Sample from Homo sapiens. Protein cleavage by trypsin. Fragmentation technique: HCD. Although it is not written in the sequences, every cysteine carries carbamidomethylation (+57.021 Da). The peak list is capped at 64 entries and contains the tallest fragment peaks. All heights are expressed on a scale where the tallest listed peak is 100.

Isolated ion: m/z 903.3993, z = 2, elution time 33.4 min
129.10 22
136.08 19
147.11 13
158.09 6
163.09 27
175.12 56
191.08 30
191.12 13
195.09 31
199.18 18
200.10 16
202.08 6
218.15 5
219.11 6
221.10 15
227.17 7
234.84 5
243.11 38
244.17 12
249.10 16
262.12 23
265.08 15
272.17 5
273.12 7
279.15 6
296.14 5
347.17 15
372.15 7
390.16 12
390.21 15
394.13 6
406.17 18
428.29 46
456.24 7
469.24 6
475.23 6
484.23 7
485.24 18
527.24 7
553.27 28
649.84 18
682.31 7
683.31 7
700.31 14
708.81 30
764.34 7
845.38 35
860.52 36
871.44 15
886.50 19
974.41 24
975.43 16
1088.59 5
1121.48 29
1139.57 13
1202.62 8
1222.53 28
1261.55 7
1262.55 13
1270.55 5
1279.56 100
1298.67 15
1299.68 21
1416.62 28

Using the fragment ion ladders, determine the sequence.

Precursor neutral mass is 1804.784 Da (m/z 903.3993, charge state 2+).

Series: y; read from: C-terminus; start: water plus a proton (19.018):
y1 175.12: +156.10 = R
y3 390.21: +215.09 = tentatively N + T, or Q + S, order unknown
y4 553.27: +163.06 = Y
y5 682.31: +129.04 = E
y6 845.38: +163.07 = Y
y7 974.41: +129.03 = E
y8 1121.48: +147.07 = F
y9 1222.53: +101.05 = T
y10 1279.56: +57.03 = G
y11 1416.62: +137.06 = H
From the final y ion to the full peptide (MH+): 389.17 = residues not identified by this step

The b ions, taken from the N-terminus, build up from a proton (1.007):
b1 191.08: +190.07 = F with the terminal +43.01
b2 262.12: +71.04 = A
b4 527.24: +265.12 = tentatively H + Q, order unknown

Given the precursor mass, the b ion at 262.12 and the y ion at 1416.62 break bonds that are 128.06 apart: Q

These singly charged ions give only part of the sequence: (carb)-FAQHGTFEYEY{215.09}R.

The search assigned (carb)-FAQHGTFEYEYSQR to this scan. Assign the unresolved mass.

The gap of 215.09 is SQ, calculated 215.091.
Total: 1804.781 Da calculated, 1804.784 Da from the precursor.

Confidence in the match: confident
Identified fragments:
y1: 175.12
y3: 390.21
y4: 553.27
y5: 682.31
y6: 845.38
y7: 974.41
y8: 1121.48
y9: 1222.53
y10: 1279.56
y11: 1416.62
b1: 191.08
b2: 262.12
b4: 527.24
b11²⁺: 708.81
y1-NH3: 158.09
y10-H2O: 1261.55
y10-NH3: 1262.55
y11-NH3²⁺: 700.31
a1: 163.09
int HG: 195.09
int AQ: 200.10
int HGT: 296.14
Imm-Y: 136.08